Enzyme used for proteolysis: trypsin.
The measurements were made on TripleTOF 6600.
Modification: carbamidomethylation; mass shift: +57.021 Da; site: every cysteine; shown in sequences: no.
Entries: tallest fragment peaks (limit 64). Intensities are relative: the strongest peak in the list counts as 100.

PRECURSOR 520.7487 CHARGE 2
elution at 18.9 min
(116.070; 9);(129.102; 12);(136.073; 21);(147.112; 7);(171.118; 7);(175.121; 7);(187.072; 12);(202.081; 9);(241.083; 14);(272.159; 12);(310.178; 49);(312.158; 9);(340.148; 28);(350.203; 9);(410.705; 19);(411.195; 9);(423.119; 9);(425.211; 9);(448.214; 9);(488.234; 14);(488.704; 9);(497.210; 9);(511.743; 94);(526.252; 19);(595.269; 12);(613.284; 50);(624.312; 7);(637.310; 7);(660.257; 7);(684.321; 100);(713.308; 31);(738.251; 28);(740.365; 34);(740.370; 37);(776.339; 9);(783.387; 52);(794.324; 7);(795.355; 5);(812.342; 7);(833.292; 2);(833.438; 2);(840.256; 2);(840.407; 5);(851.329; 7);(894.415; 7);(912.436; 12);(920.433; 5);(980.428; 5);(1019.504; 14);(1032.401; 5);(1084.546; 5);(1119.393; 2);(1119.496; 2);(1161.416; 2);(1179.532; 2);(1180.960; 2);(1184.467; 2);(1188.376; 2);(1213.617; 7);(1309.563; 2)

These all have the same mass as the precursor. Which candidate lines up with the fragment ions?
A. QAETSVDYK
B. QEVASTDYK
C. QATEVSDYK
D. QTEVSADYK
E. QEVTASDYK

B
b and y ions with a match: 4 for A, 8 for B, 4 for C, 4 for D and 6 for E.

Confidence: firm, 99%
Matched peaks: 129.102 y1-H2O; 147.112 y1; 241.083 b2-NH3; 310.178 y2; 340.148 b3-NH3; 411.195 b4-NH3; 425.211 y3; 448.214 y8-NH3^2+; 511.743 p-H2O^2+; 526.252 y4; 595.269 y5-H2O; 613.284 y5; 684.321 y6; 713.308 b7-H2O; 783.387 y7; 894.415 y8-H2O; 912.436 y8